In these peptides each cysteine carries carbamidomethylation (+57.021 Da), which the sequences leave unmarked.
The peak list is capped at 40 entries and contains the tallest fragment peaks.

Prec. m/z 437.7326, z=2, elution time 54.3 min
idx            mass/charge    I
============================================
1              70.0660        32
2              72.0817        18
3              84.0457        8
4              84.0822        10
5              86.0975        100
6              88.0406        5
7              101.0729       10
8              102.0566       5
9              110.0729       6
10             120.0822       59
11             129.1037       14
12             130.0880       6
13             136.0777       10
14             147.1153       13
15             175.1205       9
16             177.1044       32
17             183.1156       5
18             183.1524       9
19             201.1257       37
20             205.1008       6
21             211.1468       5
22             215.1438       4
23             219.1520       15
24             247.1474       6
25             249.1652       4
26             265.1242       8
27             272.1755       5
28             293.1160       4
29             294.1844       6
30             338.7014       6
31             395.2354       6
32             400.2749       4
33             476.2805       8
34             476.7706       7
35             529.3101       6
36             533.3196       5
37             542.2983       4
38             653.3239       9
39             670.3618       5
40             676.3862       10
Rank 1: GFQFTFK
Posterior probability: 85%
Calculated mass: 873.4385 Da
Bond coverage: 5 of 6
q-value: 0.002
Species: Homo sapiens
Observed mass: 873.451 Da
Peptide ends: one end was not made by the enzyme
Residues whose order the peaks leave open: G1-F2
Identified fragments: {"imm. Q-NH3": 84.0457, "imm. K-NH3": 84.0822, "imm. Q": 101.0729, "imm. F": 120.0822, "y1-H2O+": 129.1037, "y1-NH3+": 130.0880, "y1+": 147.1153, "a2+": 177.1044, "b2+": 205.1008, "y2+": 294.1844, "y3+": 395.2354, "y4+": 542.2983, "y5-NH3+": 653.3239, "y5+": 670.3618}

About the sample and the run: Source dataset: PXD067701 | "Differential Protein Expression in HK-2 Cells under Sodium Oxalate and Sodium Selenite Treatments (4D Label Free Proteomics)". This sample is of Homo sapiens origin. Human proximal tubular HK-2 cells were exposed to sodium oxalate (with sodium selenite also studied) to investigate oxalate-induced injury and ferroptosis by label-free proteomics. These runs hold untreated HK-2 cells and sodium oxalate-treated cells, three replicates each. Conditions of this sample: strain: HK-2; material: cells; treatment: sodium oxalate. Protease used: trypsin. Instrument = Q Exactive; fragmentation = HCD.